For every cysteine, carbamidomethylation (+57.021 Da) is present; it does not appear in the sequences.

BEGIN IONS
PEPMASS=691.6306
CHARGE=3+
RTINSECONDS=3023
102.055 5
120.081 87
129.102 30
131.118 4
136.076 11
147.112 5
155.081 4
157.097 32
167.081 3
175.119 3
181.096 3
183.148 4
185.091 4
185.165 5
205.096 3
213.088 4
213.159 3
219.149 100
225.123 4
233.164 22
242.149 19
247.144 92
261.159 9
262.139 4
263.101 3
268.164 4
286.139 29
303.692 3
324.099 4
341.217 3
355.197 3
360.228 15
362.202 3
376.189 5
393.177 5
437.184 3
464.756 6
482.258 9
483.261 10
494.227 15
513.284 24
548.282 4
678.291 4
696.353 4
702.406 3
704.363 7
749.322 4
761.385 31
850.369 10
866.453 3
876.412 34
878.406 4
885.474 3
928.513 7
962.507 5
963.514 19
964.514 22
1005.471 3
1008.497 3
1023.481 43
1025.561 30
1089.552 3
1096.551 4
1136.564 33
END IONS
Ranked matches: {"YCIYDFDFVTAENCQK": "75%", "another sequence or form": "25%"}
Neutral mass: 2071.870 Da
Fragment matches: 102.055 [E immonium]; 120.081 [F immonium]; 129.102 [y1-H2O+]; 136.076 [Y immonium]; 147.112 [y1+]; 324.099 [b2+]; 437.184 [b3+]; 678.291 [y5+]; 749.322 [y6+]; 850.369 [y7+]

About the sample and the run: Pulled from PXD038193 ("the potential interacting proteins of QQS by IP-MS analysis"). Taxon: Arabidopsis thaliana. The sample: material: anthers; time: flower stage 12-15; genotype: QQS overexpression (35S:QQS-Flag); extract: anti-FLAG immunoprecipitation. The proteins were cleaved with trypsin. Fragment spectra were generated by HCD and measured on LTQ.